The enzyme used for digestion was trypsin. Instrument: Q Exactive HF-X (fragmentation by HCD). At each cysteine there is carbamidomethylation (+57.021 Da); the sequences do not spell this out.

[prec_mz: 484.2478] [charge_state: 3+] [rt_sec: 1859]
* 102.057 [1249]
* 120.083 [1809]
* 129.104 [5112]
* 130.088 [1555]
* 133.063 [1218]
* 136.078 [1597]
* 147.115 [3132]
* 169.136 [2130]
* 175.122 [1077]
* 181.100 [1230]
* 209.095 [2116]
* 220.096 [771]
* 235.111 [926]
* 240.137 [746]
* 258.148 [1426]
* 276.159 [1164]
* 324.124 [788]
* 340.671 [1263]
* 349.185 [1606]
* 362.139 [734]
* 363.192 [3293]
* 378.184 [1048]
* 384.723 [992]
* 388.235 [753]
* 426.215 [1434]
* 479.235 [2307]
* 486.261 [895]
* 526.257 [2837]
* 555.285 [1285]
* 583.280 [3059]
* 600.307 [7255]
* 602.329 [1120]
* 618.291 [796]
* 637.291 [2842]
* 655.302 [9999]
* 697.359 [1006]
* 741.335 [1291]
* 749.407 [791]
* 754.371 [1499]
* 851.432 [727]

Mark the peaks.
147.12 is y(1), 276.16 is y(2), 363.19 is y(3), 526.26 is y(4), 655.30 is y(5), 754.37 is y(6), 851.43 is y(7), 426.22 is y(7) 2+, 486.26 is b(4), 600.31 is b(5), 697.36 is b(6), 349.19 is b(6) 2+, 129.10 is y(1)-H2O, 130.09 is y(1)-NH3, 258.15 is y(2)-H2O, 637.29 is y(5)-H2O, 583.28 is b(5)-NH3, 340.67 is b(6)-NH3 2+, 102.06 is imm(E), 136.08 is imm(Y)

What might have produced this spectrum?
1. LKEDNPVEYSEK: 0.99

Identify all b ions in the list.
b4, b5 and b6.